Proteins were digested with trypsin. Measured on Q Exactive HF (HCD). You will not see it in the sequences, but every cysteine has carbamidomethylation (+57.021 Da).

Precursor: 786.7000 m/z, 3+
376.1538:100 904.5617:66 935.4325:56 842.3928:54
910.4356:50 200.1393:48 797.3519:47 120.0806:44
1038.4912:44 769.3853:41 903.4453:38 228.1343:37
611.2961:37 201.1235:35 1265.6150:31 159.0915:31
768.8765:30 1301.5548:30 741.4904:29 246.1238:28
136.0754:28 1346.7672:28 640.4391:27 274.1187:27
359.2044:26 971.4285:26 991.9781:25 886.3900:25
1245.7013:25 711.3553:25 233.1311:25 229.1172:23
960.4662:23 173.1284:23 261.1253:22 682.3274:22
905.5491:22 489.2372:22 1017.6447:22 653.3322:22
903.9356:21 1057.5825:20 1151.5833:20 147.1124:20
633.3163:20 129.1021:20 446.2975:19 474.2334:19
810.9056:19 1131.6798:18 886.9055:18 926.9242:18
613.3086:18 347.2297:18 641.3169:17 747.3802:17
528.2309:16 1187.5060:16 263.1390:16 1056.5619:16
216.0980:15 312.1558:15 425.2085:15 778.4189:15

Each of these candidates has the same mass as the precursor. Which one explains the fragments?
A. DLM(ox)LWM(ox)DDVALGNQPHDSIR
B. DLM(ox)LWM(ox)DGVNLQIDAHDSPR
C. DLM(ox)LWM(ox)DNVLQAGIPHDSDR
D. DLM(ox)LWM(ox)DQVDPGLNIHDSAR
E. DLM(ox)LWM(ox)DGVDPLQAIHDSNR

It's B: DLM(ox)LWM(ox)DGVNLQIDAHDSPR.

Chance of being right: 99%
Labelled peaks:
y3: 359.2044
y4: 474.2334
y5: 611.2961
y6: 682.3274
y7: 797.3519
y8: 910.4356
y9: 1038.4912
y10: 1151.5833
y11: 1265.6150
y11++: 633.3163
y13++: 711.3553
y14++: 768.8765
y15++: 842.3928
y16++: 935.4325
y17++: 991.9781
b2: 229.1172
b3: 376.1538
b4: 489.2372
y16-NH3++: 926.9242
b3-CH4SO: 312.1558
a2: 201.1235
internal LM(ox)-CO: 233.1311
internal LM(ox): 261.1253
imm(W): 159.0915
y14++ isotope: 769.3853
Probably co-isolated: NLTNNLYTPIVALK [z=2] - y1 147.1124, b2 228.1343, y6 640.4391, y7 741.4904, y10 1131.6798, y12 1346.7672